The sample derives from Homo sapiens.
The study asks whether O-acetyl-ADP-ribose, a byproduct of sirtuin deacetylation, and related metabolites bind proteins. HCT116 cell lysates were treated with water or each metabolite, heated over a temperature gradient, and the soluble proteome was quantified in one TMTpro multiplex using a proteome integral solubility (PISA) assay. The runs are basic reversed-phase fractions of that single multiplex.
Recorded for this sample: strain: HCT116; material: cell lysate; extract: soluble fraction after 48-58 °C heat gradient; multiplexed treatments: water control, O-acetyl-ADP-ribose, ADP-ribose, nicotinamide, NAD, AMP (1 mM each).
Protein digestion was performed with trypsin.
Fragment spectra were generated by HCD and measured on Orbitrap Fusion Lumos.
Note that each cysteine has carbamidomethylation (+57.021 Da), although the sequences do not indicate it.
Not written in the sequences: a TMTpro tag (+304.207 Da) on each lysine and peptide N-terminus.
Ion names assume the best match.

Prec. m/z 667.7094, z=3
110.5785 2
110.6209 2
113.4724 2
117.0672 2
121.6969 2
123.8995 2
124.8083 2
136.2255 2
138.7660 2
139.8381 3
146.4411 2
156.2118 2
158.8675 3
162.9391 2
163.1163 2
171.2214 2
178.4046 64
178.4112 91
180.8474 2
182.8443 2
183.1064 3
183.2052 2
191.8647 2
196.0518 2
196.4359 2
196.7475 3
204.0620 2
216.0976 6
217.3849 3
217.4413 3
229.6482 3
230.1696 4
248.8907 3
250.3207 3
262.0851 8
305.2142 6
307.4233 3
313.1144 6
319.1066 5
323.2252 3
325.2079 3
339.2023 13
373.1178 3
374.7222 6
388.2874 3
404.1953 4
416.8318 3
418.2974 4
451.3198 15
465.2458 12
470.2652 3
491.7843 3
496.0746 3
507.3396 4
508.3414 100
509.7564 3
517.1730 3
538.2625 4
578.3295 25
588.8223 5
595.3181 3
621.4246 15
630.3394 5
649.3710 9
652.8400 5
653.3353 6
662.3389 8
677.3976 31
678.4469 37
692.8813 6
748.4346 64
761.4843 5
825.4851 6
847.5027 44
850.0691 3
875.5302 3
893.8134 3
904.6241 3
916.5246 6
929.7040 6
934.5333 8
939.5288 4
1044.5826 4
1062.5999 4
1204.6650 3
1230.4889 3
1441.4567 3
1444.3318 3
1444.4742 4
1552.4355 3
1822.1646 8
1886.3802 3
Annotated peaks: [(508.3414, "y2+"), (748.4346, "b4+"), (847.5027, "b5+"), (678.4469, "y4+"), (677.3976, "b3+"), (578.3295, "b2+"), (451.3198, "y1+"), (621.4246, "y3+"), (465.2458, "b1+"), (934.5333, "b6+"), (262.0851, "internal NM(ox)"), (916.5246, "b6-H2O+"), (305.2142, "cleaved tag"), (216.0976, "internal SQ"), (825.4851, "y5+"), (761.4843, "y5-CH4SO+"), (319.1066, "internal NM(ox)G"), (939.5288, "y6+"), (1062.5999, "b7+"), (1044.5826, "b7-H2O+"), (875.5302, "y6-CH4SO+"), (470.2652, "y6++")]
Matches:
- CIVAVSQNM(ox)GIGK, very high
Modifications: oxidation on M9 | Molecular formula: C73[13C]14H151N19[15N]4O25S2 | Theoretical neutral mass: 2000.1044 Da | Intensity explained: 51% | Backbone bonds with an ion: 12 of 12 | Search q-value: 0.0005 | Cleavage: one end was not made by the enzyme | Stretches of unproven order: none